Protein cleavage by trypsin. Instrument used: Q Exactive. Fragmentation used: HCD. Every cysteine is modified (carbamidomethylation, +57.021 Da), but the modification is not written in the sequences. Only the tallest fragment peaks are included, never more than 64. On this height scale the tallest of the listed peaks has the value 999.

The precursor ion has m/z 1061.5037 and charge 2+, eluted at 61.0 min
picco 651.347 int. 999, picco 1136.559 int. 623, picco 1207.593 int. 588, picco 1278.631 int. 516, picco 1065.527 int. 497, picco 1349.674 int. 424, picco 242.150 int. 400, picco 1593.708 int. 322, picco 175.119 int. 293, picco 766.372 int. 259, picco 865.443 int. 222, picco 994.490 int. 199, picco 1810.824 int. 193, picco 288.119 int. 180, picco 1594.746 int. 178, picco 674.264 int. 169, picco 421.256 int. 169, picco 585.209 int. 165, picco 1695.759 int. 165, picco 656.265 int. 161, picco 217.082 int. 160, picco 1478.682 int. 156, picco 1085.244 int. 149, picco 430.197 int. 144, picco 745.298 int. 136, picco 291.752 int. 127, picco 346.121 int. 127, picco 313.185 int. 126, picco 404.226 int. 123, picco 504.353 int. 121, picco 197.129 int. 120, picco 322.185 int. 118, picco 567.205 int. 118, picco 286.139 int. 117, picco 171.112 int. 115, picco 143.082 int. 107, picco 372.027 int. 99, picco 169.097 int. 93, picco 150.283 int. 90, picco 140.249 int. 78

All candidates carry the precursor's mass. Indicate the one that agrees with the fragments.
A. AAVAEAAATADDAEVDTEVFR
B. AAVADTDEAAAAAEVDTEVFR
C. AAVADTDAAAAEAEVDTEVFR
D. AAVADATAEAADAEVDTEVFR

It's B: AAVADTDEAAAAAEVDTEVFR. The b and y ions that match come to 11 for A, 15 for B, 12 for C and 11 for D.

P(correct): 0.99
Annotation:
| m/z | ion |
|---|---|
| 651.347 | y5 |
| 1136.559 | y10 |
| 1207.593 | y11 |
| 1278.631 | y12 |
| 1065.527 | y9 |
| 1349.674 | y13 |
| 242.150 | b3 |
| 175.119 | y1 |
| 766.372 | y6 |
| 865.443 | y7 |
| 994.490 | y8 |
| 288.119 | internal ADT |
| 421.256 | y3 |
| 217.082 | internal DT |
| 313.185 | b4 |
| 404.226 | y3-NH3 |
| 322.185 | y2 |
| 286.139 | internal VAD |
| 171.112 | internal AV |
| 143.082 | b2 |